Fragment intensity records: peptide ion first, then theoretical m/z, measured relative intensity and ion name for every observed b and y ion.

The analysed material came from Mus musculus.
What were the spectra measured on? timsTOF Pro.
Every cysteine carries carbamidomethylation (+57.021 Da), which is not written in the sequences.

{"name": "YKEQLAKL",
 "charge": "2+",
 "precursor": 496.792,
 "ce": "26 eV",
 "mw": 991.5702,
 "mz_values": [421.208, 444.318, 662.351, 701.419, 733.388, 829.514, 861.483],
 "intensity_values": [52, 54, 69, 80, 100, 87, 50],
 "ion": ["b3", "y4", "b5", "y6", "b6", "y7", "b7"]}

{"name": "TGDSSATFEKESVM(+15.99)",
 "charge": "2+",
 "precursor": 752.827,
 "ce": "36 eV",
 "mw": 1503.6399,
 "mz_values": [352.154, 361.135, 448.167, 481.196, 519.205, 609.291, 620.252, 738.334, 767.321, 885.402, 896.363, 986.450, 1024.458, 1057.487],
 "intensity_values": [28, 40, 47, 36, 49, 81, 48, 60, 30, 80, 23, 100, 24, 91],
 "ion": ["y3", "b4", "b5", "y4", "b6", "y5", "b7", "y6", "b8", "y7", "b9", "y8", "b10", "y9"]}

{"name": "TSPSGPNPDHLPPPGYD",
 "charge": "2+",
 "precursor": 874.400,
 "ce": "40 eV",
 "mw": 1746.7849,
 "mz_values": [373.172, 430.193, 451.182, 548.235, 641.289, 645.288, 738.342, 758.372, 853.369, 895.431, 990.428, 1103.512],
 "intensity_values": [32, 29, 43, 88, 23, 100, 26, 6, 29, 23, 28, 31],
 "ion": ["b4", "b5", "y4", "y5", "b7", "y6", "b8", "y7", "b9", "y8", "b10", "b11"]}

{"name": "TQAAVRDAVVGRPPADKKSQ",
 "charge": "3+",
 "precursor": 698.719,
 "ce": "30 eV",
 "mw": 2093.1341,
 "mz_values": [362.203, 456.749, 490.298, 612.844, 676.886, 742.384, 802.929, 866.976, 870.468, 912.490, 931.024, 933.021, 974.540],
 "intensity_values": [41, 64, 48, 68, 54, 34, 48, 49, 20, 50, 58, 100, 43],
 "ion": ["y3", "b9++", "y4", "b12++", "y13++", "b7", "b16++", "b17++", "y8", "b9", "b18++", "y18++", "b19++"]}